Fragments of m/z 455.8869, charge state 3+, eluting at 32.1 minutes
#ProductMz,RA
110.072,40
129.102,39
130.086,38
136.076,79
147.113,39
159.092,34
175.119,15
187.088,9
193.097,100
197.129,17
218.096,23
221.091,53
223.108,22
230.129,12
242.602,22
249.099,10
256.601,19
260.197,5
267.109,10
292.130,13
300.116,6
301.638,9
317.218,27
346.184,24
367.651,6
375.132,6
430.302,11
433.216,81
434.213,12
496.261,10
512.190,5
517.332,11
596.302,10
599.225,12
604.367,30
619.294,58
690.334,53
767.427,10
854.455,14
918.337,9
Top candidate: [+43.0058]-MAEHSYSSLGLK (fairly high, 90%)
Mods: carbamylation on the N-terminus
Elemental formula: C58H92N16O20S
Calculated monoisotopic mass: 1364.6395 Da
Mass error: -0.4 ppm
Matched intensity: 46%
Marked peaks:
- y1+, 147.113
- y2+, 260.197
- y3+, 317.218
- y4+, 430.302
- y5+, 517.332
- y6+, 604.367
- y7+, 767.427
- y8+, 854.455
- y9++, 496.261
- y11++, 596.302
- b3+, 375.132
- b4+, 512.190
- b4++, 256.601
- b5+, 599.225
- b5++, 300.116
- y1-H2O+, 129.102
- y1-NH3+, 130.086
- b8-H2O+, 918.337
- a2+, 218.096
- EH-H2O internal, 249.099
- EH internal, 267.109
- H immonium, 110.072
- Y immonium, 136.076

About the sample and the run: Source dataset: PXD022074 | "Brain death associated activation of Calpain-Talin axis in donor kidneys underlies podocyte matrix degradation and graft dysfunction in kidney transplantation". The sample under study is from Homo sapiens. Experimental condition: run type: fraction series; material: kidney cortex biopsy, pooled; fraction: gel slice 12. Protease: trypsin. These spectra were measured on Q Exactive HF.